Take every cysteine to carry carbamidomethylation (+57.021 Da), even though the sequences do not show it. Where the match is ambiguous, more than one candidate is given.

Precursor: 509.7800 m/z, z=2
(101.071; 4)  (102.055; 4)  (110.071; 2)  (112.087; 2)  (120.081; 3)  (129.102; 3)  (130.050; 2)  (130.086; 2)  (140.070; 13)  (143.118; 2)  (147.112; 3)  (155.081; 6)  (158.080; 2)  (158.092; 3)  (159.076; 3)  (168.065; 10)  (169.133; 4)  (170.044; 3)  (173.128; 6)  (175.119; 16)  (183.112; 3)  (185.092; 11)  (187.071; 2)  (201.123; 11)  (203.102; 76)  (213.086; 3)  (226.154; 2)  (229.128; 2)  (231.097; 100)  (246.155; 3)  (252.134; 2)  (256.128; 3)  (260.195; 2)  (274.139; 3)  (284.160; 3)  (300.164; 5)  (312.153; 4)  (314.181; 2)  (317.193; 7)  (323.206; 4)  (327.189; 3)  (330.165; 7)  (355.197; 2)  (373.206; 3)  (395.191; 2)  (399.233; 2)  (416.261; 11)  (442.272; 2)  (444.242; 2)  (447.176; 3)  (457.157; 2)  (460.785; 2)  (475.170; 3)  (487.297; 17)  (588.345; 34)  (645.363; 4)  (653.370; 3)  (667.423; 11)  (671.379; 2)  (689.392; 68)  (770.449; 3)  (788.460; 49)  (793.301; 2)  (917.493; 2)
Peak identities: y1 (175.119), y2 (246.155), y3 (317.193), y4 (416.261), y5 (487.297), y6 (588.345), y7 (689.392), y8 (788.460), b2 (231.097), b3 (330.165), y1-NH3 (158.092), y2-NH3 (229.128), y3-NH3 (300.164), y4-NH3 (399.233), y7-H2O (671.379), y8-H2O (770.449), b2-H2O (213.086), b3-H2O (312.153), a2 (203.102), VT-CO internal (173.128), VT-H2O internal (183.112), VT internal (201.123), TTA-H2O internal (256.128), TTA internal (274.139), VTTA internal (373.206), imm E (102.055), imm R-NH3 (112.087)
Candidate sequences:
1. TEVTTAVAAR - 0.99
Monoisotopic mass: 1017.5455 Da
Mass error: -0.0 ppm
Bonds covered: 8 of 9
Order not fixed by the main ion series: T1-E2

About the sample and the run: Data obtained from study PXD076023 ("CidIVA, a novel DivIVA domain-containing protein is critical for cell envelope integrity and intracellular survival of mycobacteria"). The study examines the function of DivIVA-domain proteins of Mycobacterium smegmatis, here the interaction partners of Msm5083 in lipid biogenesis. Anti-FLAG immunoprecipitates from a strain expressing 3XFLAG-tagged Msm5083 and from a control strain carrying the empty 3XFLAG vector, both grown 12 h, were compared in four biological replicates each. Proteins were cut into peptides with trypsin. Instrument used: orbitrap. Fragmentation used: HCD.